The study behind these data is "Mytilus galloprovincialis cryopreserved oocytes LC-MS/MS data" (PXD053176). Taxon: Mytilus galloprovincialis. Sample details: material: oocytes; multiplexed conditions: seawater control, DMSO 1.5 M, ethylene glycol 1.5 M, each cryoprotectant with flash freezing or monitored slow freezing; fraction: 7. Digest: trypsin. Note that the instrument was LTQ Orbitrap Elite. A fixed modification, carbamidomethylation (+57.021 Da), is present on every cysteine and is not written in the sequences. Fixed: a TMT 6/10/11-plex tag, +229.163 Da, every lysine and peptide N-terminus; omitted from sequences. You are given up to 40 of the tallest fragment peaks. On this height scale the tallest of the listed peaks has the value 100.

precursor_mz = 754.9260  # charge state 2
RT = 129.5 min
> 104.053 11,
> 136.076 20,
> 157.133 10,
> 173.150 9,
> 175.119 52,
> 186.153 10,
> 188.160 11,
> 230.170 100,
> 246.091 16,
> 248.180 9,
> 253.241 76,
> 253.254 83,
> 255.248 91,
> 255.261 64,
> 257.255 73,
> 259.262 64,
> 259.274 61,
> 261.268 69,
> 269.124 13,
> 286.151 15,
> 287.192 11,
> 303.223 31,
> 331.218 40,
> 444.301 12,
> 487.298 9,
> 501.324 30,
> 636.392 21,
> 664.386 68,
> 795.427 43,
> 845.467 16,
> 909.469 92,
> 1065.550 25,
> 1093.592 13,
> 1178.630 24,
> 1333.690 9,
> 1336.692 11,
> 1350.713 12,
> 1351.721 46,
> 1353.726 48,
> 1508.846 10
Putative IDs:
* TLGYMNIALQR (confidence 0.99)
Modifications: only the fixed ones; Formula: C64[13C]4H114N17[15N]O18S; Theoretical neutral mass: 1507.8384 Da; Backbone bonds with an ion: 9 of 10; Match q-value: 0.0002; From protein: CD109 antigen (MGAL_10B009140, A0A8B6GYA0); Residues: 1041-1051
Annotation:
m/z 104.053: imm. M
m/z 136.076: imm. Y
m/z 175.119: y(1)
m/z 230.170: cleaved tag
m/z 286.151: y(2)-NH3
m/z 303.223: a(1)
m/z 331.218: b(1)
m/z 444.301: b(2)
m/z 487.298: y(4)
m/z 501.324: b(3)
m/z 636.392: a(4)
m/z 664.386: b(4)
m/z 795.427: b(5)
m/z 845.467: y(7)
m/z 909.469: b(6)
m/z 1065.550: y(9)
m/z 1093.592: b(8)
m/z 1178.630: y(10)
m/z 1508.846: prec